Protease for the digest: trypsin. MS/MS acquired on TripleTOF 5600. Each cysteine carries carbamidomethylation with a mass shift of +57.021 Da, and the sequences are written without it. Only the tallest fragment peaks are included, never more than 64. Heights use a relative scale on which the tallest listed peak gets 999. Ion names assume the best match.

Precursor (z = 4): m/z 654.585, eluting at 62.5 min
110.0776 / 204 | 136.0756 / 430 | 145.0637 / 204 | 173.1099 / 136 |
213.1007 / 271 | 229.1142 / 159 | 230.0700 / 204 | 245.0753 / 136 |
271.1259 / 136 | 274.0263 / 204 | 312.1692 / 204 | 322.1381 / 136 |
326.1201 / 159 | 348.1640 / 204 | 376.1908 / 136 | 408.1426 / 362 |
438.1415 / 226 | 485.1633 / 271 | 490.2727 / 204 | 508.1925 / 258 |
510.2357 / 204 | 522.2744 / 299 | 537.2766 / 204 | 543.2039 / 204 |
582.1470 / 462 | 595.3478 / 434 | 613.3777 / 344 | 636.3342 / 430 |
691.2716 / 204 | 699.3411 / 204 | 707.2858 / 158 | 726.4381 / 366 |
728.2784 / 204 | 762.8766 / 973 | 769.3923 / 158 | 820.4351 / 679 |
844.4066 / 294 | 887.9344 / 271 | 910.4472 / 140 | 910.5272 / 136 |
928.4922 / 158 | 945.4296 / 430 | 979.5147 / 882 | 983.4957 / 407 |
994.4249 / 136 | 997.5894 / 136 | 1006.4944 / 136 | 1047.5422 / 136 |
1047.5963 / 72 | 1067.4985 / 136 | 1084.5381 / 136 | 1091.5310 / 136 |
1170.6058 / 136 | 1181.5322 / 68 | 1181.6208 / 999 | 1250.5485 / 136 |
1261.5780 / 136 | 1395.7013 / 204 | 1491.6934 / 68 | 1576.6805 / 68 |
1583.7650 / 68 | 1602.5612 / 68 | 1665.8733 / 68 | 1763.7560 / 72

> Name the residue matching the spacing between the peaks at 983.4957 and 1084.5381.
Gap 101.0424: threonine (T), residue mass 101.0477.

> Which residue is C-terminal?
The residue is lysine (K).

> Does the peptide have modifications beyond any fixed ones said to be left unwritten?
Nope.

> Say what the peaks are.
820.4351 = y(7), 983.4957 = y(8) +Y, 1084.5381 = y(9) +T, 1181.6208 = y(10) +P, 1395.7013 = y(12) +DV, 762.8766 = y(13)++ +E, 844.4066 = y(14)++ +Y, 887.9344 = y(15)++ +S, 945.4296 = y(16)++ +D, 613.3777 = b(6), 726.4381 = b(7) +I, 928.4922 = b(9) +DS, 1006.4944 = b(18)++, 595.3478 = b(6)-H2O, 537.2766 = b(10)-H2O++, 245.0753 = int. ED, 408.1426 = int. YED, 707.2858 = int. PTYSEE, 136.0756 = immonium Y

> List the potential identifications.
NAKVVTIDSYEDVPTYSEESLKK
P(correct): 0.99

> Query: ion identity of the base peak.
What appears at m/z 1181.6208 is y(10), namely the last 10 residues (PTYSEESLKK), charge 1+.

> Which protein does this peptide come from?
Cysteine proteinase RD21A (RD21A, P43297), residues 239 to 261 (shared; other genes: 2).